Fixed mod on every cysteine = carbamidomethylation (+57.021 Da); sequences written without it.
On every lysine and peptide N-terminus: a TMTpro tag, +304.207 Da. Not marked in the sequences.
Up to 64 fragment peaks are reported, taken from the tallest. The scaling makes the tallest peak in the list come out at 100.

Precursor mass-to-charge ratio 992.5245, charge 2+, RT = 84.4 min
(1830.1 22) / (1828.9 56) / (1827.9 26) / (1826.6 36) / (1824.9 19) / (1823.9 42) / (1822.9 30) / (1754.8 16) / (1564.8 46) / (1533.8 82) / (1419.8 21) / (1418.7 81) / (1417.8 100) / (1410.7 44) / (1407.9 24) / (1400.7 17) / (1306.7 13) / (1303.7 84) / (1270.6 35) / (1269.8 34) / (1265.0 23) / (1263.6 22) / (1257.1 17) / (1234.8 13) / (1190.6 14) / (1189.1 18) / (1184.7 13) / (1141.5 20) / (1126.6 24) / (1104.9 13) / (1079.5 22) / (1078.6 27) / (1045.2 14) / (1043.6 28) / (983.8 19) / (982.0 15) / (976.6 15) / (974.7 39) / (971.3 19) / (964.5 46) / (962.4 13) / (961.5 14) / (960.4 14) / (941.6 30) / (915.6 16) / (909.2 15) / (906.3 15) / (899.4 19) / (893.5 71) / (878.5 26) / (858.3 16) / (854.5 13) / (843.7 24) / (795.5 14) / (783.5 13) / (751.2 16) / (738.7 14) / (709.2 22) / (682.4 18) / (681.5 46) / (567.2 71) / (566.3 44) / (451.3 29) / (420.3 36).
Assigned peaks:
451.3: y1+ +K
566.3: y2+ +D
941.6: y5+ +FLD
1078.6: y6+ +H
1303.7: y8+ +PQ
1417.8: y9+ +N
1564.8: y10+ +F
420.3: b1+ +D
567.2: b2+ +F
1043.6: b6+
1190.6: b7+ +F
1533.8: b10+ +LDD
878.5: a5+
681.5: y3+ or b3+
1400.7: b9-H2O+ or y9-NH3+
983.8: p-H2O++
1079.5: y6+ isotope
Best hit: DFNPQHFLDDK
Confidence: secure
Alternatives: none in contention
Formula: C78[13C]14H136N18[15N]4O26 | Precursor mass error: -0.1 ppm | Share of listed intensity explained: 39% | Precursor neutral mass: 1983.034 Da

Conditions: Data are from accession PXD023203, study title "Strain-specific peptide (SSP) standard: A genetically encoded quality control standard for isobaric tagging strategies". Organism of origin: Mus musculus. Proteins were subjected to digestion with trypsin. Instrument: Orbitrap Eclipse (fragmentation by CID). Low-resolution MS/MS; allow 0.5 m/z on fragment masses.